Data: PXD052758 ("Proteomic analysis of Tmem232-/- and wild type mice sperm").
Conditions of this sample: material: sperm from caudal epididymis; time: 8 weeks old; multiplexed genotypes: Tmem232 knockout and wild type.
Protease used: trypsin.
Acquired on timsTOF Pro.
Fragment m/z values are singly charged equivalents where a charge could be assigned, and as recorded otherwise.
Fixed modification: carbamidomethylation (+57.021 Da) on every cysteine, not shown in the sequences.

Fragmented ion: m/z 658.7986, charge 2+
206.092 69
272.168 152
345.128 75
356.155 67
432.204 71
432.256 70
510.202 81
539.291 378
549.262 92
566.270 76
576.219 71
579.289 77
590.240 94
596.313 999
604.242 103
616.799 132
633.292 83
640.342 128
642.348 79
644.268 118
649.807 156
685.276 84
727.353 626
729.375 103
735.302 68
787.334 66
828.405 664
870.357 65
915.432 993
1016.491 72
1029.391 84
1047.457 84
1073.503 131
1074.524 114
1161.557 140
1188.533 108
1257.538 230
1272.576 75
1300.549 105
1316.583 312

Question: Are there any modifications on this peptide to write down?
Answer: Modified: yes (oxidation on P11).

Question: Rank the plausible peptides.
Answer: GADGTSTMGPP[Oxidation]GPR
Match confidence: 0.90
Close rivals: GADGTSTMGP[Oxidation]PGPR (0.05)
The site of the modification is ambiguous.

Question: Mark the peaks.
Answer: 272.168 = y2 | 539.291 = y5 | 596.313 = y6 | 727.353 = y7 | 828.405 = y8 | 915.432 = y9 | 1073.503 = y11 | 1188.533 = y12 | 590.240 = b7 | 579.289 = y6-NH3 | 1316.583 = p

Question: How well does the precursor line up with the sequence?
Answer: The deviation from the calculated m/z of 658.7986 is 0.0 ppm.